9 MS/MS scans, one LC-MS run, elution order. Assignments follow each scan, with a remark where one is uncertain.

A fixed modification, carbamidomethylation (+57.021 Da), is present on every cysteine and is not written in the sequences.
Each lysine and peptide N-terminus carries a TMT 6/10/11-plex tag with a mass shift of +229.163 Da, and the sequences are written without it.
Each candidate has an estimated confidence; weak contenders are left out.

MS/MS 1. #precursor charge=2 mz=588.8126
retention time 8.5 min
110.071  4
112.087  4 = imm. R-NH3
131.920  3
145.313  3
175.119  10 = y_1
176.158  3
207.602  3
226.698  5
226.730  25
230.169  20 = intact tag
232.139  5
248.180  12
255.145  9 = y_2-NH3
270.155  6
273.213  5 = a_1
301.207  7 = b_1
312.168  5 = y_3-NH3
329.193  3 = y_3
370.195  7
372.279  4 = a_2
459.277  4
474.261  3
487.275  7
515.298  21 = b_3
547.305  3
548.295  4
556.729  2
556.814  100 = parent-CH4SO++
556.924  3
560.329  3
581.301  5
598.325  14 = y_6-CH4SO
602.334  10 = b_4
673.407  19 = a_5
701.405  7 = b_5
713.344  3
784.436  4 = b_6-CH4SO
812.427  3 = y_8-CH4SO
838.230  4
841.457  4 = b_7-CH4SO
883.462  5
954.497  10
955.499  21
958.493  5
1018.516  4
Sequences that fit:
* AVDSVM(+15.99)GPR (probable)

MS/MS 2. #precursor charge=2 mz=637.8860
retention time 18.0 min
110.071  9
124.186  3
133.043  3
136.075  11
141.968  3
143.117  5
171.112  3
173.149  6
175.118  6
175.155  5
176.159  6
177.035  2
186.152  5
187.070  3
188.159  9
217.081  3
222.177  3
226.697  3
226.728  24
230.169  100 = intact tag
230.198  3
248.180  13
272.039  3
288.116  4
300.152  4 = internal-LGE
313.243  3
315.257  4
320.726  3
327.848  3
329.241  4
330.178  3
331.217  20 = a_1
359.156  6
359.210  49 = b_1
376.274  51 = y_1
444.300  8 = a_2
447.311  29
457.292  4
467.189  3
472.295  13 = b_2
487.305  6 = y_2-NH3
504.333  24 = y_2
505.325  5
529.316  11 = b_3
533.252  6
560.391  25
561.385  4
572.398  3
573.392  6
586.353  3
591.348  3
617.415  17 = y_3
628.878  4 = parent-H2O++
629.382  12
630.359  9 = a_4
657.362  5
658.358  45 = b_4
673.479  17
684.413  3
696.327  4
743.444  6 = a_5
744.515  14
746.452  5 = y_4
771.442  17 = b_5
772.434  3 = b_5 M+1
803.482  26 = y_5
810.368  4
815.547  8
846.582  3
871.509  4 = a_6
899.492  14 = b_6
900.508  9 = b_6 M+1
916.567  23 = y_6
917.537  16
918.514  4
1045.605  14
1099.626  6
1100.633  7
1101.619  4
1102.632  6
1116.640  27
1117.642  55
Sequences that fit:
* ELGEIQK (probable)

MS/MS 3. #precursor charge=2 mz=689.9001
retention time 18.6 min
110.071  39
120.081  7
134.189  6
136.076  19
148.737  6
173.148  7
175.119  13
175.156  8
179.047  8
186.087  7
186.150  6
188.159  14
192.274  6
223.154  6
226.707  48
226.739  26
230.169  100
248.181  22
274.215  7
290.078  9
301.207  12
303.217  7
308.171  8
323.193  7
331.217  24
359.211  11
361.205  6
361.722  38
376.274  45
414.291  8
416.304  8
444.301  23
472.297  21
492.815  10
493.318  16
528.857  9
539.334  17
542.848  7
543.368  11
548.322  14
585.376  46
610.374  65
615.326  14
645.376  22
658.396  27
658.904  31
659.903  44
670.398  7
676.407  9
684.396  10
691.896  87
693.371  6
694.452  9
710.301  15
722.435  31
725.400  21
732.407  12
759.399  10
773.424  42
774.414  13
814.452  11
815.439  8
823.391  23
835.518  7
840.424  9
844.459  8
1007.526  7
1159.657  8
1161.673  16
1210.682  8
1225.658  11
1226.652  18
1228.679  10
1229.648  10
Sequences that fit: not identified

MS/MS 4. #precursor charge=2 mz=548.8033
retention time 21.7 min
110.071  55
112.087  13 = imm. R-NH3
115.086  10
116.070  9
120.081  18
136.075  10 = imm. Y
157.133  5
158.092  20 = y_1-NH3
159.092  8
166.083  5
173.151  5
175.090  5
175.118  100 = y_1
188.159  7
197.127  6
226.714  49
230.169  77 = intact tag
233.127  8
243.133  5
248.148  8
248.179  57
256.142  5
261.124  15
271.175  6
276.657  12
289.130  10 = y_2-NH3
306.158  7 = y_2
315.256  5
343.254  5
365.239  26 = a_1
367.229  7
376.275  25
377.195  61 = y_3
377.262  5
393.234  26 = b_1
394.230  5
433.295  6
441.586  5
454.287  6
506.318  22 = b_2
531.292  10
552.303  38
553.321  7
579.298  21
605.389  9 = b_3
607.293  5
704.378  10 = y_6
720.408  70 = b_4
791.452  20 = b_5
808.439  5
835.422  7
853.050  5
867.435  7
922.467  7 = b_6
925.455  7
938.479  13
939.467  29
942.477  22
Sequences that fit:
* YLVDAMR (probable)

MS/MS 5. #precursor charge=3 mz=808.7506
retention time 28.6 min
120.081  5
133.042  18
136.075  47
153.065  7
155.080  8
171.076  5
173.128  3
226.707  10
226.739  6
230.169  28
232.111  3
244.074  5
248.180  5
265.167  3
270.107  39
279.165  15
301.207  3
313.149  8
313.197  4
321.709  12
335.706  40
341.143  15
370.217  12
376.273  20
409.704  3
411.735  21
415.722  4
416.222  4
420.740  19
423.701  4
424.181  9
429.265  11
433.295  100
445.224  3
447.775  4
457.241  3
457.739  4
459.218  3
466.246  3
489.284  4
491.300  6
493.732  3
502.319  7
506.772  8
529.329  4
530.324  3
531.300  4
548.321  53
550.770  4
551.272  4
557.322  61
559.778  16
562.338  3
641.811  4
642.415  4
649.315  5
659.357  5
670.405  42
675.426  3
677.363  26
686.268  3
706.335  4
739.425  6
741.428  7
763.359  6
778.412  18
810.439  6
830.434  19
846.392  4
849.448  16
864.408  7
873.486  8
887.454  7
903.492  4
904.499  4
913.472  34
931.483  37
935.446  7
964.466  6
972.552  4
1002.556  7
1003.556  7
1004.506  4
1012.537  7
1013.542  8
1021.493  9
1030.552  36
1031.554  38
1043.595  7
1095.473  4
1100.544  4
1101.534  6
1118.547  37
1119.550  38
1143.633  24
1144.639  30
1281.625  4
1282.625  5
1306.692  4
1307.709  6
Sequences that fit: no confident match

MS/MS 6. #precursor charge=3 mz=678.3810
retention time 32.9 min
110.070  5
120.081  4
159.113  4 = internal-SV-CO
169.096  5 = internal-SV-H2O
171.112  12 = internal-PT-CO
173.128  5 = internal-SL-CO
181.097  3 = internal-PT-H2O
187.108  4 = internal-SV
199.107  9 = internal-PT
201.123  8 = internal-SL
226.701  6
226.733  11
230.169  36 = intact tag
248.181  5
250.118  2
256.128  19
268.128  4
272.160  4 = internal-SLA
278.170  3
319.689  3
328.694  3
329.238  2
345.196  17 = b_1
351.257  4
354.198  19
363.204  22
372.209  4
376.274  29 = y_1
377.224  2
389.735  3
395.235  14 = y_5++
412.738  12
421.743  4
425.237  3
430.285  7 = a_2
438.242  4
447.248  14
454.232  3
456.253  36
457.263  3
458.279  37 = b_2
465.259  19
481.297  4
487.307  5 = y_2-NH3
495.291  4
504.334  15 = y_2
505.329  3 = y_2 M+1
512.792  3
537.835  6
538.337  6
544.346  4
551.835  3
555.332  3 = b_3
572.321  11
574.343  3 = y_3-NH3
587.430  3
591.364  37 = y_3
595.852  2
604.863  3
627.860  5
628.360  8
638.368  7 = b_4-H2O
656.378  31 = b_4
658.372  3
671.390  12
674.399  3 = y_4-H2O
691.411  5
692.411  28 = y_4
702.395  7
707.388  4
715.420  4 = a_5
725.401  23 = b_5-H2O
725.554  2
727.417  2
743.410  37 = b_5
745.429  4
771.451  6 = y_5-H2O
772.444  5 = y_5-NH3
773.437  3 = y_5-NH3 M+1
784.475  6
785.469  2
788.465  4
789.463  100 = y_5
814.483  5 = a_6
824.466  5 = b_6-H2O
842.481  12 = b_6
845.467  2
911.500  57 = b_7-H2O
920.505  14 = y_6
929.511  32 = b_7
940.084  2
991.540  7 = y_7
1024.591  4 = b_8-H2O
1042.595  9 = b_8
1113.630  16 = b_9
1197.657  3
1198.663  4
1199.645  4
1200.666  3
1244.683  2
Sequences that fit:
* DIPTSVSLAMPTSQK (confident)

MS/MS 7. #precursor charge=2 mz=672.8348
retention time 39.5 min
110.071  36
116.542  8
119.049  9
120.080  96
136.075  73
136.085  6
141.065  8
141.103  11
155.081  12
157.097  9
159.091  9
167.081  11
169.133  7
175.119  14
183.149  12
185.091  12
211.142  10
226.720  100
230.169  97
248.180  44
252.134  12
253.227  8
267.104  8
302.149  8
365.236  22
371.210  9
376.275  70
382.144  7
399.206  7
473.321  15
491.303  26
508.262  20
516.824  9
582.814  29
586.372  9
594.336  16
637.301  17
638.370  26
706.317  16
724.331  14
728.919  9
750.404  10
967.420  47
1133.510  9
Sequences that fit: none found

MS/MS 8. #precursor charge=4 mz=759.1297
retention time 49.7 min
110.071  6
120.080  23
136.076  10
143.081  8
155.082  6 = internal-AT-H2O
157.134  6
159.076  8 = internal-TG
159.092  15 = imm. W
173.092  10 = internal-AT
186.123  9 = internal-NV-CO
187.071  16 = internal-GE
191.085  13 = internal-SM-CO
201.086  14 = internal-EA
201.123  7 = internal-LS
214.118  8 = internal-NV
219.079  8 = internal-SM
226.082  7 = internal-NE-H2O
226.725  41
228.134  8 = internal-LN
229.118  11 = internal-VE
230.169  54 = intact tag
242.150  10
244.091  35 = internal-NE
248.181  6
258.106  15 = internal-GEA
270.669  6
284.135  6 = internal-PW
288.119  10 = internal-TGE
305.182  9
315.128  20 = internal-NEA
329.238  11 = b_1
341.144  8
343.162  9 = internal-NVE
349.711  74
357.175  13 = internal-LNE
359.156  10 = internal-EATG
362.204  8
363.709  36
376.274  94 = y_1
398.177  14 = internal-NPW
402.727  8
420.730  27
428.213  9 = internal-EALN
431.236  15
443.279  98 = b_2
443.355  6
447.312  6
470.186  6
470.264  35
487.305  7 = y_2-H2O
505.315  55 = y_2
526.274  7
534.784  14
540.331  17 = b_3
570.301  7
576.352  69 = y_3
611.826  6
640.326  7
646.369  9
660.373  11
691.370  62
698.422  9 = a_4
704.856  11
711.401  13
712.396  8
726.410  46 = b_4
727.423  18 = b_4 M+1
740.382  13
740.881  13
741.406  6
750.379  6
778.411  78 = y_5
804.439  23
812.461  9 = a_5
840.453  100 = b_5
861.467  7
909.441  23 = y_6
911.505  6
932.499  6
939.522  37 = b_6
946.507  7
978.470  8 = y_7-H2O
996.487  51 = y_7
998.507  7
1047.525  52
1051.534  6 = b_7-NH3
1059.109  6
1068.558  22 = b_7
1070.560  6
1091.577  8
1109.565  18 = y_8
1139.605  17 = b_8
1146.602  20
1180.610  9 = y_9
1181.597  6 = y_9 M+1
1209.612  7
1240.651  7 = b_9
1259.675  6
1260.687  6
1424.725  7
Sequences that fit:
* VNPWNVEATGEALNEALSMSDAEK (confident)

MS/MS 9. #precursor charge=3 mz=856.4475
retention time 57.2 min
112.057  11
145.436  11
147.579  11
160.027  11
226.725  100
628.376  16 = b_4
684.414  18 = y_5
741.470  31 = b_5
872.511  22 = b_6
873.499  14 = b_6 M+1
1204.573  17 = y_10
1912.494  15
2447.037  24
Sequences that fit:
* TPSLLMPPSPIMCGGDWPLLR (probable)

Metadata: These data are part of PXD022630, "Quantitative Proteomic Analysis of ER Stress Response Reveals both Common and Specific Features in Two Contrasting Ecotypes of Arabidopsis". In terms of species, the sample is from Arabidopsis thaliana. Experimental condition: material: whole seedlings. Digestion was done with trypsin. Spectra were acquired by HCD fragmentation; the instrument was Q Exactive.